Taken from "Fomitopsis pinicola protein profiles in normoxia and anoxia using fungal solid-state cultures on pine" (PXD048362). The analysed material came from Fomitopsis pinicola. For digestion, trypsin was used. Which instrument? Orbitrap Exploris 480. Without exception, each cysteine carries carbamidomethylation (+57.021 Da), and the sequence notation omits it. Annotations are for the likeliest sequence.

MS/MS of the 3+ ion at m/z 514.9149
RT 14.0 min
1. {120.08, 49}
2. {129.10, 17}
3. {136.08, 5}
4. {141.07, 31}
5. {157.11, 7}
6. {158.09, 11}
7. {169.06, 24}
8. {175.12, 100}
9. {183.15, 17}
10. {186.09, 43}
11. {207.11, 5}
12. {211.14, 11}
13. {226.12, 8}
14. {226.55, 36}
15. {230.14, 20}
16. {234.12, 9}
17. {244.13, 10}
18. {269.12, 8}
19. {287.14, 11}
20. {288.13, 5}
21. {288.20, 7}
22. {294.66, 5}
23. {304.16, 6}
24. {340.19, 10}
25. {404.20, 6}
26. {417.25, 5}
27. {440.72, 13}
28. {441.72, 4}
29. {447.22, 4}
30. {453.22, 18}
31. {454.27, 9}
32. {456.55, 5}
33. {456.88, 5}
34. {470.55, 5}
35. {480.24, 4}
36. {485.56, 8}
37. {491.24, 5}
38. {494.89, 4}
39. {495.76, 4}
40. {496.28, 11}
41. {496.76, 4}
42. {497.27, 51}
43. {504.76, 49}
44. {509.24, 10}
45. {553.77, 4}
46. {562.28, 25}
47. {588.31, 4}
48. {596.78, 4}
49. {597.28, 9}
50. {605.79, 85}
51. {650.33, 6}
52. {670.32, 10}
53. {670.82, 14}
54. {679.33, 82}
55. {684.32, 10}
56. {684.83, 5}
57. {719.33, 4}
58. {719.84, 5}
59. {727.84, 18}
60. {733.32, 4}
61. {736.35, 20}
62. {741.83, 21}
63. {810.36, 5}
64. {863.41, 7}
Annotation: y1 at 175.12, y3 2+ at 230.14, y4 2+ at 294.66, y6 2+ at 440.72, y7 2+ at 504.76, y8 2+ at 562.28, y9 2+ at 605.79, y9 3+ at 404.20, y10 2+ at 679.33, y10 3+ at 453.22, y11 2+ at 736.35, y11 3+ at 491.24, b2 at 186.09, y1-H2O at 157.11, y7-H2O 2+ at 495.76, y9-NH3 2+ at 597.28, y10-H2O 2+ at 670.32, y10-NH3 2+ at 670.82, y11-NH3 2+ at 727.84, b2-NH3 at 169.06, a2 at 158.09, precursor-NH3 3+ at 509.24, internal DK at 244.13, immonium F at 120.08, immonium Y at 136.08
Best candidate: ANFSDKYEEQRR (99%)
PTMs: none; Formula: C65H99N21O23; Bonds covered: 9 of 11; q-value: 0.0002